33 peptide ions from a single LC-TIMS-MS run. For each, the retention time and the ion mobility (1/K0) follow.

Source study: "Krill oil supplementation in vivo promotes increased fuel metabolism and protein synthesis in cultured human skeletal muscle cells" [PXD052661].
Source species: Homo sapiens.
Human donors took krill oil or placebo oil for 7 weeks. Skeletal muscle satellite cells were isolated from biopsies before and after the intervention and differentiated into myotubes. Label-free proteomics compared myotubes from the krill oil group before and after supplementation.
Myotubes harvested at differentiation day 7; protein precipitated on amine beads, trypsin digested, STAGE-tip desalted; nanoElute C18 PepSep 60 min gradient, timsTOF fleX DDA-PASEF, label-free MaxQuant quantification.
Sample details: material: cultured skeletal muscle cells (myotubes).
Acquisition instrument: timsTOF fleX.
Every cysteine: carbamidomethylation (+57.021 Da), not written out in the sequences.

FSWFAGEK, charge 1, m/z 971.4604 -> 1/K0 1.269, RT 28.2 min
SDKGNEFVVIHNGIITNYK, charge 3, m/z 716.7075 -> 1/K0 0.894, RT 26.9 min
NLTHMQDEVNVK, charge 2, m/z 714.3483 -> 1/K0 0.920, RT 15.0 min
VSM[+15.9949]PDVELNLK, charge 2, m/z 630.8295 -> 1/K0 0.864, RT 25.2 min
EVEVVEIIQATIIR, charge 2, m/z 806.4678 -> 1/K0 0.996, RT 56.5 min
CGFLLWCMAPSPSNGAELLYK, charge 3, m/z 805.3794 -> 1/K0 0.863, RT 55.3 min
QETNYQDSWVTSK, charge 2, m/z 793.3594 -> 1/K0 0.930, RT 18.2 min
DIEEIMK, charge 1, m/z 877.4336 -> 1/K0 1.248, RT 22.7 min
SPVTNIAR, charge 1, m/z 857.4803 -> 1/K0 1.221, RT 11.2 min
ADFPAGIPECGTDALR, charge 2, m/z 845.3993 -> 1/K0 0.979, RT 31.8 min
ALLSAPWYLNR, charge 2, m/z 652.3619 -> 1/K0 0.878, RT 38.6 min
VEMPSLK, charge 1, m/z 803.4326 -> 1/K0 1.182, RT 20.2 min
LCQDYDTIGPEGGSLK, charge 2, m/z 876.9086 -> 1/K0 0.993, RT 23.3 min
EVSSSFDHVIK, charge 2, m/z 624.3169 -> 1/K0 0.872, RT 17.5 min
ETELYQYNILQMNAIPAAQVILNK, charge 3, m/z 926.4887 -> 1/K0 0.953, RT 56.6 min
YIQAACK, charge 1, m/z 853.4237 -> 1/K0 1.226, RT 7.4 min
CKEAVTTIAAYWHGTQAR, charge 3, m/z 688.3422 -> 1/K0 0.908, RT 23.7 min
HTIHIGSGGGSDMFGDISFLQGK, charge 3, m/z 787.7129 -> 1/K0 0.865, RT 37.3 min
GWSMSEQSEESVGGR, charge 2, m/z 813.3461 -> 1/K0 0.924, RT 18.9 min
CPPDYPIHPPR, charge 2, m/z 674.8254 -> 1/K0 0.882, RT 16.9 min
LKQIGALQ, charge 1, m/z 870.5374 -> 1/K0 1.241, RT 15.4 min
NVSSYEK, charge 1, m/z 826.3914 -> 1/K0 1.184, RT 2.5 min
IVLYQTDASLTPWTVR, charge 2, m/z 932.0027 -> 1/K0 1.011, RT 42.5 min
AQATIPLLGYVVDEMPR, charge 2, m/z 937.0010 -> 1/K0 1.026, RT 56.4 min
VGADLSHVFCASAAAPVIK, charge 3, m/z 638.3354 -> 1/K0 0.858, RT 35.3 min
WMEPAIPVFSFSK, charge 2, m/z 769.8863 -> 1/K0 0.921, RT 51.2 min
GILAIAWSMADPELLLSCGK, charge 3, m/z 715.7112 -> 1/K0 0.891, RT 61.8 min
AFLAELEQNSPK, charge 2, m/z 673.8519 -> 1/K0 0.932, RT 28.8 min
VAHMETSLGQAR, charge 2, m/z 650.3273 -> 1/K0 0.869, RT 10.9 min
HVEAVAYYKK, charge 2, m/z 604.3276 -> 1/K0 0.862, RT 8.2 min
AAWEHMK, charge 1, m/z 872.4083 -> 1/K0 1.235, RT 8.8 min
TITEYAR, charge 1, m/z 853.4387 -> 1/K0 1.226, RT 10.3 min
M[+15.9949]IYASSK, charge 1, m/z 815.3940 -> 1/K0 1.200, RT 4.5 min